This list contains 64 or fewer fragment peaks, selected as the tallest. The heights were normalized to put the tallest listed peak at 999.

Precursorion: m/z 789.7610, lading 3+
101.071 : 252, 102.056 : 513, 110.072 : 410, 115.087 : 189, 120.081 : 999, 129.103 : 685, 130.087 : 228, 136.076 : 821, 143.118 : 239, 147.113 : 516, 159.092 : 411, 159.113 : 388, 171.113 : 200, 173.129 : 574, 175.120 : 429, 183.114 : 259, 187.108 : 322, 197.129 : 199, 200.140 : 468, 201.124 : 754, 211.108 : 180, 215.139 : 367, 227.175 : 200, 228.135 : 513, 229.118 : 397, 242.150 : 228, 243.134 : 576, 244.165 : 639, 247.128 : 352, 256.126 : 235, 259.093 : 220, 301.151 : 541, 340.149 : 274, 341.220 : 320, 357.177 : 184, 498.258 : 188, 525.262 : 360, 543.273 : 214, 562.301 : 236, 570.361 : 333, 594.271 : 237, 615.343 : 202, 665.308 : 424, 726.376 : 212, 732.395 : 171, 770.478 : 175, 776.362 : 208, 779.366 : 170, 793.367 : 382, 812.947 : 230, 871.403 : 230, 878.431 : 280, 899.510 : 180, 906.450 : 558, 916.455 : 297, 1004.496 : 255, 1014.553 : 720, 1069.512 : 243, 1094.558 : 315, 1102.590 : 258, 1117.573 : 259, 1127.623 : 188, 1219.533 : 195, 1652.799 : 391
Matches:
1. SVNLEVTPGTIEIDETVVNLPK: very strong, 99%
Modified residues: none; Molecular formula: C104H175N25O37; Theoretical neutral mass: 2366.2581 Da; Error: +1.3 ppm; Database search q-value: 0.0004; Source protein: PIH1 N-terminal domain-containing protein (Tb10.61.0260, Q387R3); Protein's organism: Trypanosoma brucei; Neutral mass: 2366.261 Da; Order taken from the database: S1-V2, L4-E5, V6-T7, P8-E12, T16-V17, V18-L20
Fragment ions: [(102.056, "imm. E"), (129.103, "y1-H2O"), (130.087, "y1-NH3"), (147.113, "y1"), (159.113, "a2"), (187.108, "b2"), (244.165, "y2"), (301.151, "b3"), (357.177, "int. NLE"), (498.258, "int. PGTIE"), (525.262, "b5-H2O"), (543.273, "b5"), (570.361, "y5"), (726.376, "b7-NH3"), (770.478, "y7"), (812.947, "y15++"), (899.510, "y8"), (1014.553, "y9"), (1127.623, "y10")]

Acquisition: Organism of origin: Trypanosoma brucei. Experimental condition: material: cells; time: bloodstream form. Proteins were digested with trypsin. Note that the instrument was Q Exactive. The software merged each recognised isotope cluster into one peak at charge 1.